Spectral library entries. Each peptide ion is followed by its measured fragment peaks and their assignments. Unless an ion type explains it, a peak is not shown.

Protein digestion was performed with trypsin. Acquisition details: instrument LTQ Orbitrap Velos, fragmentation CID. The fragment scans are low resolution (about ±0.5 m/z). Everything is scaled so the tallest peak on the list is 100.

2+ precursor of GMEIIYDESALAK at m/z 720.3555
318.1,7.28 b3
431.2,18.75 b4
516.3,8.94 a5
544.3,34.94 b5
545.3,6.81 b5 13C
618.4,10.78 y6
626.5,11.73 y11^2+
707.4,15.75 b6
708.5,8.44 b6 13C
711.1,56.30 precursor-H2O^2+
733.4,24.58 y7
734.5,9.02 y7 13C
896.5,100.00 y8
897.5,33.50 y8 13C
1009.6,51.66 y9
1010.6,21.59 y9 13C
1038.6,10.02 b9
1122.7,15.36 y10
1123.7,7.78 y10 13C
1222.6,10.94 b11
1223.7,7.40 b11 13C
1293.7,12.37 b12
1294.7,9.94 b12 13C
Reliability: 99%

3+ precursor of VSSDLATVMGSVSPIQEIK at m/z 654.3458
371.2,12.09 y3-H2O or b4-H2O
573.3,18.65 b6
618.1,25.73 b13^2+
644.7,33.62 y12^2+
727.4,56.54 y6
728.4,9.24 y6 13C
730.6,14.22 y14^2+
773.4,17.57 b8
814.5,100.00 y7
815.6,13.99 y7 13C
904.6,13.99 b9
907.9,42.02 b18^2+
913.5,9.30 y8
Reliability: 99%

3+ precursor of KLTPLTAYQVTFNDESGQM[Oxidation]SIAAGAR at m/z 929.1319
303.1,29.05 y3
445.2,77.88 y5
558.5,31.35 y6
645.4,76.27 y7
725.5,23.09 b7
792.4,43.35 y8
797.2,34.72 b14^2+
835.8,38.06 y16^2+
861.9,34.99 b15^2+
885.6,46.23 y17^2+
888.7,37.83 b8
905.4,24.52 b16^2+
977.4,71.71 y10
978.5,25.19 y10 13C
1016.7,63.31 b9
1062.4,29.28 b19-H2O^2+ or b19-NH3^2+
1064.6,75.46 y11
1065.6,32.16 y11 13C
1071.2,53.69 b19^2+
1115.8,54.15 b10
1116.7,36.82 b10 13C
1171.1,70.90 b21^2+
1206.8,95.70 b22^2+
1216.7,36.72 b11
1221.9,22.96 y23^2+
1242.3,100.00 b23^2+
1422.7,32.87 y14
Reliability: 99%